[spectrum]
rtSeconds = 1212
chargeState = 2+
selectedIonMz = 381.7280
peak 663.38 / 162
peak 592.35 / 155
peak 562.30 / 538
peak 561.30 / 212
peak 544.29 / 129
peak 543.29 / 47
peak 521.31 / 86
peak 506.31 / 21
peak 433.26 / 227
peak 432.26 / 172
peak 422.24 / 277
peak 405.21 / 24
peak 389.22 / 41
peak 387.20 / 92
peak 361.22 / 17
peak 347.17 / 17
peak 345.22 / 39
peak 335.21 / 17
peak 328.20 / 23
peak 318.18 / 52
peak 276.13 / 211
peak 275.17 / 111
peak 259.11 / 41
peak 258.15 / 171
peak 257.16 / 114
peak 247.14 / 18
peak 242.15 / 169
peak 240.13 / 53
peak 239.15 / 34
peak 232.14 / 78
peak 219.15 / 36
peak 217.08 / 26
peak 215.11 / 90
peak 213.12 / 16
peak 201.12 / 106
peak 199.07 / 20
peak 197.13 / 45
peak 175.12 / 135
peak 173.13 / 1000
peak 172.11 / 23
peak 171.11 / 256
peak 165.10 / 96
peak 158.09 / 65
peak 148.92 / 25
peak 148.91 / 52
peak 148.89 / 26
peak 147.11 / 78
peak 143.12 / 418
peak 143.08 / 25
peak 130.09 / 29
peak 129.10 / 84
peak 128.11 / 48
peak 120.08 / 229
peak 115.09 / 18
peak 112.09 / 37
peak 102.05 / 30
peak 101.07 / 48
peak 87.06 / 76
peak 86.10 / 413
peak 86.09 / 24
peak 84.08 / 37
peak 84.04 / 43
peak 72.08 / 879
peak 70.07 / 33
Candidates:
1) VAAVFQK (confidence 0.99)
Mods: none
Error: -2.8 ppm
Share of listed intensity explained: 44%
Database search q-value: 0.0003
Order not shown by the fragments: none
Peak labels:
72.08 → imm. V
143.12 → a2
422.24 → y3
171.11 → b2
120.08 → imm. F
258.15 → y2-NH3
242.15 → b3
663.38 → y6
592.35 → y5
257.16 → y2-H2O
275.17 → y2
521.31 → y4
129.10 → y1-H2O
147.11 → y1
318.18 → int(AVF)
101.07 → imm. Q
84.04 → imm. Q-NH3
389.22 → int(AAVF)
84.08 → imm. K-NH3
130.09 → y1-NH3
405.21 → y3-NH3

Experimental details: Material from Toxoplasma gondii ME49 was analysed. Sample conditions: strain: ME49; extract: in-gel tryptic digest. Digestion enzyme: trypsin. Spectra from Orbitrap Eclipse.